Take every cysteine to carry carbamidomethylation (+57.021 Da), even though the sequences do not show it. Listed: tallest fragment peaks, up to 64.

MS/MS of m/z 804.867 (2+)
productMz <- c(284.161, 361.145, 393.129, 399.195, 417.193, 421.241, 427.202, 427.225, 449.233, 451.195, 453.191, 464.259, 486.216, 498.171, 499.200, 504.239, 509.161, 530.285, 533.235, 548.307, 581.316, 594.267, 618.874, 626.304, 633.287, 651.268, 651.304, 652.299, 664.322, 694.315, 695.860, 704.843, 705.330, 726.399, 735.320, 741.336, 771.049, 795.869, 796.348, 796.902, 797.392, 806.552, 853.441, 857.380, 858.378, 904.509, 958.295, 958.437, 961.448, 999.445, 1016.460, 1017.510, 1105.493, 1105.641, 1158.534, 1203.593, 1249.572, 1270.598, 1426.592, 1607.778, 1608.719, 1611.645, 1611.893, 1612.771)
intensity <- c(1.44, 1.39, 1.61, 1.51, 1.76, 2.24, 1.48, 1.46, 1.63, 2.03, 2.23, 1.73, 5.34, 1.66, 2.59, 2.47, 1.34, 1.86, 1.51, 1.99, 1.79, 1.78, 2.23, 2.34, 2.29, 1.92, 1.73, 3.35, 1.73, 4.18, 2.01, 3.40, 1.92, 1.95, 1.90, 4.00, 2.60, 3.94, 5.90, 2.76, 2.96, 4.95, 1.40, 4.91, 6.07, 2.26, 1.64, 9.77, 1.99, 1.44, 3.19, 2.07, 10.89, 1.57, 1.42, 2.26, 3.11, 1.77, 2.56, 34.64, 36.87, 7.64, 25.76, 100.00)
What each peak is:
694.315: y6
857.380: y7
958.437: y8
1105.493: y9
504.239: b4
651.304: b5
1016.460: b8
652.299: b11^2
417.193: y3-H2O
486.216: b4-H2O
633.287: b5-H2O
735.320: b6-NH3
999.445: b8-NH3
795.869: precursor-H2O^2
796.348: precursor-NH3^2
1608.719: precursor
Top hit: SDSK(+86.04)FTYTGTEMR [85%]
PTMs: hydroxyisobutyrylation on K4; Chemical formula: C68H105N17O26S; Share of listed intensity explained: 27%; Backbone bonds with an ion: 6 of 12; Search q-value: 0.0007; From protein: Lys-63-specific deubiquitinase BRCC36 (Brcc3, P46737); Observed mass: 1607.719 Da; Order not shown by the fragments: S1-K4, G9-E11, M12-R13

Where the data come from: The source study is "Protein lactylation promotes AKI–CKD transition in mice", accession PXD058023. Species sampled: Mus musculus. Experimental condition: material: kidney. Digestion enzyme: trypsin. Instrument = timsTOF Pro. Fragments with a clear isotope pattern were recalculated as singly charged ions.